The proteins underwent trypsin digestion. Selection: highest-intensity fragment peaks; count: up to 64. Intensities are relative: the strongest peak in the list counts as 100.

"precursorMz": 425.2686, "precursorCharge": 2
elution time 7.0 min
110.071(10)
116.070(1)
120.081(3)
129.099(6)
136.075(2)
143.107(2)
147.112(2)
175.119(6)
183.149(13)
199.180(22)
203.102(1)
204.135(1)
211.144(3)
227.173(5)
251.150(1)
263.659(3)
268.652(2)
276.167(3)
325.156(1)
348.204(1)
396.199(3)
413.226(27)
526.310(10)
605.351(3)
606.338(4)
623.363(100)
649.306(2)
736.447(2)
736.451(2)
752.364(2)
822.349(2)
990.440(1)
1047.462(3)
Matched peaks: {"y1": 175.119, "y2": 276.167, "y3": 413.226, "y4": 526.310, "y4^2": 263.659, "y5": 623.363, "y6": 736.447, "b2": 227.173, "y3-17": 396.199, "y5-18": 605.351, "y5-17": 606.338, "a2": 199.180, "int LP-28": 183.149, "int LP": 211.144, "int IH": 251.150, "int PIH": 348.204, "imm H": 110.071}
Best candidate: ILPIHTR
Assignment confidence: 99%
Close rivals: none close
Formula: C39H68N12O9
Matched intensity: 87%
Bond coverage: 6 of 6
Cleavage: one end was not made by the enzyme